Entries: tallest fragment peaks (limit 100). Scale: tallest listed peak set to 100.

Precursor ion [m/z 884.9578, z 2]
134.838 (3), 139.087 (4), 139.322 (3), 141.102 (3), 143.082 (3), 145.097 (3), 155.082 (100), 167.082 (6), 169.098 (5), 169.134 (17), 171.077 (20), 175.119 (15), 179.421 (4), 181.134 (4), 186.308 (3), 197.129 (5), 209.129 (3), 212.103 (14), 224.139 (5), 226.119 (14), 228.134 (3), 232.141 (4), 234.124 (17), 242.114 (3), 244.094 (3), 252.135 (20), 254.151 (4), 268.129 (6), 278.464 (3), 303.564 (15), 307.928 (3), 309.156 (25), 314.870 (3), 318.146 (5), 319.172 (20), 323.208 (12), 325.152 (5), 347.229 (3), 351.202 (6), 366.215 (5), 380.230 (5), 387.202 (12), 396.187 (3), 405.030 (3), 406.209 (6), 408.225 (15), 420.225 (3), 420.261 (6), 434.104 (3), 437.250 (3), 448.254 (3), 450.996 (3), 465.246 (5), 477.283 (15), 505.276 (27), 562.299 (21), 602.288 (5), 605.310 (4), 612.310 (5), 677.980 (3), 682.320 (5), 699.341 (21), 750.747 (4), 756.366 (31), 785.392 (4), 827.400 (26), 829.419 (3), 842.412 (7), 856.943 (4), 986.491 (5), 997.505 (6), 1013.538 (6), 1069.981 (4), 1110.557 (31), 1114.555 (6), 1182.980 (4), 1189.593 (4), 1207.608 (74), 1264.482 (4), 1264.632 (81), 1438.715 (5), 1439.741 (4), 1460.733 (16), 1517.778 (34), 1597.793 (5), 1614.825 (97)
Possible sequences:
#1 GPPGPVGPP[+15.9949]GLAGPPGESGR 90%
Formula: C77H121N23O25
Backbone bonds with an ion: 16 of 19
Protein's organism: Equus caballus
Precursor neutral mass: 1767.901 Da
Residues the ladder does not order: G1-P2, P15-E17
Explained peaks:
175.119	y1
232.141	y2
319.172	y3
602.288	y6
699.341	y7
756.366	y8
827.400	y9
997.505	y11
1110.557	y12
1207.608	y13
1264.632	y14
1517.778	y17
1614.825	y18
155.082	b2
252.135	b3
309.156	b4
406.209	b5
505.276	b6
562.299	b7
829.419	b10
1013.538	b12
682.320	y7-NH3
1189.593	y13-H2O
1597.793	y18-NH3
234.124	b3-H2O
224.139	a3
477.283	a6
143.082	P[+15.9949]G-CO internal
169.134	PV-CO internal
171.077	P[+15.9949]G internal
197.129	PV internal
226.119	AGP internal
254.151	GPV internal
268.129	GPP[+15.9949] internal
325.152	GPP[+15.9949]G internal
351.202	PGPV internal
408.225	PGPVG internal
448.254	PPGPV internal

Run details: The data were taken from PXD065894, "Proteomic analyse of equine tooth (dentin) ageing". Origin (species): Equus caballus. Experimental condition: material: dentin. The peptides come from proteins digested with trypsin. Spectrometer: Q Exactive HF.